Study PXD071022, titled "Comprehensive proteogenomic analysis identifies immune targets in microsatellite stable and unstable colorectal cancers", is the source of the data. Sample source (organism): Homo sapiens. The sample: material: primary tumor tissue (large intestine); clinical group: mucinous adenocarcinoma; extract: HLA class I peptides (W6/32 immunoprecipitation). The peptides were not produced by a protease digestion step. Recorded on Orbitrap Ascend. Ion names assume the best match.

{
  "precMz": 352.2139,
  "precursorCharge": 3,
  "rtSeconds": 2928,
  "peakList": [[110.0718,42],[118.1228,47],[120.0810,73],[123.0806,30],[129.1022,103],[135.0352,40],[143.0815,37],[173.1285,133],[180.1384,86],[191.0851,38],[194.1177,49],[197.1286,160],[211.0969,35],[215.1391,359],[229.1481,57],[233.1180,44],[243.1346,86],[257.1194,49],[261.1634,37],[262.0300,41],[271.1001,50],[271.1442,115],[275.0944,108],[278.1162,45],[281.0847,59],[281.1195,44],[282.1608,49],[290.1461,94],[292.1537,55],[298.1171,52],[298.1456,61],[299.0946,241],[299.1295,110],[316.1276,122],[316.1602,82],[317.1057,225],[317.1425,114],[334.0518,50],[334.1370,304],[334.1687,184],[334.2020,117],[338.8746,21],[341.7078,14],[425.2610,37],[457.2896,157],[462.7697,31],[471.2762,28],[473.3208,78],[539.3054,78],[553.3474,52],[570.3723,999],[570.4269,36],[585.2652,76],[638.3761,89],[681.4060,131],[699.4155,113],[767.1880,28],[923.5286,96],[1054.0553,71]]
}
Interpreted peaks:
- y4, 473.3208
- y5, 570.3723
- y6, 699.4155
- y8^2, 471.2762
- b2, 243.1346
- b8, 923.5286
- y5-17, 553.3474
- y6-18, 681.4060
- a2, 215.1391
Proposed peptides:
  LEIEPGKRI (confidence 99%)
Error: +1.5 ppm